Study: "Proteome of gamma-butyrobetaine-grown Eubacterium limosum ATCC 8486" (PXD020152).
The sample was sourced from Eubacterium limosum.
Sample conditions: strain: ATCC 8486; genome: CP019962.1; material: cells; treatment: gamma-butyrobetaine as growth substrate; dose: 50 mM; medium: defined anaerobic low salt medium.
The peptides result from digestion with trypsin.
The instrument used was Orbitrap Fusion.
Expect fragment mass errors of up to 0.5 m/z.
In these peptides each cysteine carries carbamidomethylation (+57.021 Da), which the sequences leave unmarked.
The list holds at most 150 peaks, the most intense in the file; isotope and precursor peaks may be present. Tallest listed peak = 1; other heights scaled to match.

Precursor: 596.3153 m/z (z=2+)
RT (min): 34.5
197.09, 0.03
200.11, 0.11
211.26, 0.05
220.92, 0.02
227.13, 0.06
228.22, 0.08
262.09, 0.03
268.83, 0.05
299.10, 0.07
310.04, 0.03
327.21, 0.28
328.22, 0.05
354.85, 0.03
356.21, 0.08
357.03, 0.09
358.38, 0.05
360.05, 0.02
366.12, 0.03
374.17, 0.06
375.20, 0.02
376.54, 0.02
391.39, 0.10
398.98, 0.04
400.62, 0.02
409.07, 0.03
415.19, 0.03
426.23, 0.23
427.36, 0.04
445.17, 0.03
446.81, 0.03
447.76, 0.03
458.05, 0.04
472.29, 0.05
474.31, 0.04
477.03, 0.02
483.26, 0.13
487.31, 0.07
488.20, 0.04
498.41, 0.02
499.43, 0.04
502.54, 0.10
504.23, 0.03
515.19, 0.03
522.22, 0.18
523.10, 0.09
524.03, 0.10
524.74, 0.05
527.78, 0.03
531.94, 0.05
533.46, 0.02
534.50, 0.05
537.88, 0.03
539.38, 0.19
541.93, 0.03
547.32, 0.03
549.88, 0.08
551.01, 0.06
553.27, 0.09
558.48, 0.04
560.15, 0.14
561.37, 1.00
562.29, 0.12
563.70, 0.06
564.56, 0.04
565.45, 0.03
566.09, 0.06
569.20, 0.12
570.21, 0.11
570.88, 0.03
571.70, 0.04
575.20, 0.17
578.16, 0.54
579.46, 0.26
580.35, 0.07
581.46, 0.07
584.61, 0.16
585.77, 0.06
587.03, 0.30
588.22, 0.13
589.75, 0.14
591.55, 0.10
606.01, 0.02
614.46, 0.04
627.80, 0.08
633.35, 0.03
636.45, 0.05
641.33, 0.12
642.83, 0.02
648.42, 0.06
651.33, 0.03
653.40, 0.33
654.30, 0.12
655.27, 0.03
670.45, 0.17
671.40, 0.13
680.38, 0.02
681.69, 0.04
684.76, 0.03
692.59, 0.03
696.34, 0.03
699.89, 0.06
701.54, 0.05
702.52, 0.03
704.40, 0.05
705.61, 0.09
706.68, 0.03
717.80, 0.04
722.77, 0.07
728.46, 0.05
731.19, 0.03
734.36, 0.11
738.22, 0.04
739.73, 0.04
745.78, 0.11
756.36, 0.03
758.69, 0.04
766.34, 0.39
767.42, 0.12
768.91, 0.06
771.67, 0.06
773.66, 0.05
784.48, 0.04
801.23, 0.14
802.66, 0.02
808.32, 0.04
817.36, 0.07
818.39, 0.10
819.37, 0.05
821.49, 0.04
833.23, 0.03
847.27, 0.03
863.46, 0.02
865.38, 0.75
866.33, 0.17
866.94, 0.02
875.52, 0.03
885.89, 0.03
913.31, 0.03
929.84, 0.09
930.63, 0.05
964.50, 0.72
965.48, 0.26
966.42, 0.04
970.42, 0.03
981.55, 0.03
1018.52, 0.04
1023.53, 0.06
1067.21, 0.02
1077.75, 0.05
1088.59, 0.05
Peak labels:
- 262.09: y2 +SR
- 522.22: y4 +ME
- 653.40: y5 +M
- 766.34: y6 +L
- 865.38: y7 +V
- 964.50: y8 +V
- 228.22: b2 +NL
- 327.21: b3 +V
- 426.23: b4 +V
- 539.38: b5 +L
- 670.45: b6 +M
- 374.17: y3-NH3
- 504.23: y4-H2O
- 200.11: a2
- 587.03: precursor-H2O++
- 427.36: b4 M+1
- 654.30: y5 M+1
- 767.42: y6 M+1
- 866.33: y7 M+1
- 965.48: y8 M+1
Suggested sequence: NLVVLMMESR - secure
Mods: none; Calculated monoisotopic mass: 1190.6152 Da; Mass error: +0.8 ppm; Matched intensity: 34%; Cleavages seen: 6 of 9; Residues whose order the peaks leave open: N1-L2, M7-E8, S9-R10